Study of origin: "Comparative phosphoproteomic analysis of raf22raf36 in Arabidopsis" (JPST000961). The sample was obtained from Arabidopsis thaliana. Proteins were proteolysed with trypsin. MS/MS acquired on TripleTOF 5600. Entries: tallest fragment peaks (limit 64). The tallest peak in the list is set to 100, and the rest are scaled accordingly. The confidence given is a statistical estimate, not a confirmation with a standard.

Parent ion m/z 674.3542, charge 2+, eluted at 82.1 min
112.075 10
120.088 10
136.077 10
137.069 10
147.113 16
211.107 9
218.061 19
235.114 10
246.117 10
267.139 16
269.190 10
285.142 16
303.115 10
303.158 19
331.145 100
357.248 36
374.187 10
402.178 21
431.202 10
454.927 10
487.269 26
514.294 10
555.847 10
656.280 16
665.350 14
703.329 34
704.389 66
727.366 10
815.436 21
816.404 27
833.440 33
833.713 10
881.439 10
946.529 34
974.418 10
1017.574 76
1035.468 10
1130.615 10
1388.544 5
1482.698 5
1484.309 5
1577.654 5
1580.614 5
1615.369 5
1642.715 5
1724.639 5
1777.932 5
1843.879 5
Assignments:
mz,ion
136.077,immonium Y
147.113,y1
218.061,b2
331.145,b3
357.248,y3
374.187,a4
402.178,b4
665.350,parent-18(2+)
704.389,y6
815.436,y7-18
816.404,y7-17
833.440,y7
946.529,y8
1017.574,y9
Proposed peptides:
1) C[+57.0215]GIAIEPSYPIK: 99%
Mass error: +2.5 ppm
Backbone bonds with an ion: 7 of 11
Observed mass: 1346.694 Da
Order not fixed by the main ion series: C1-G2, P7-Y9, P10-I11